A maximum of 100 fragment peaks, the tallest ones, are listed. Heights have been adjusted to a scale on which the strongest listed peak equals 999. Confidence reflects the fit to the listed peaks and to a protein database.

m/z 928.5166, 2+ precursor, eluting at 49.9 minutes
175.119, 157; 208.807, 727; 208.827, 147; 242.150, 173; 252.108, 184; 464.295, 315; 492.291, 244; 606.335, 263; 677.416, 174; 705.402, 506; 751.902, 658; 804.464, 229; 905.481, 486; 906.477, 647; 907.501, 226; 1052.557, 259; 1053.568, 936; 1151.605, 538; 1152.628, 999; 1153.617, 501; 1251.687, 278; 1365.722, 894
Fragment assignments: 175.119 = y(1); 905.481 = y(9); 1052.557 = y(10); 1151.605 = y(11); 242.150 = b(3); 492.291 = b(5); 606.335 = b(6); 705.402 = b(7); 804.464 = b(8); 464.295 = a(5)
Proposed sequence: IGALHNVVFGGFSPTALR
Match confidence: fairly high
Competing matches: nothing close
Chemical formula: C86H134N24O22 | Monoisotopic mass: 1855.0105 Da | Error: +4.4 ppm | Cleavages seen: 7 of 17 | Source protein: Acetyl-coenzyme A synthetase (acsA, A0A9R0P7A7) | Position in protein: 159-176 | Protein's organism: Amycolatopsis mediterranei | Stretches of unproven order: I1-A3, L4-H5, G10-L17

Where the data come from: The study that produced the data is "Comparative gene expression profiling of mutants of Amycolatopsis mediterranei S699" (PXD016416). The sample is from Amycolatopsis mediterranei S699. Enzyme: trypsin. Spectra from Q Exactive.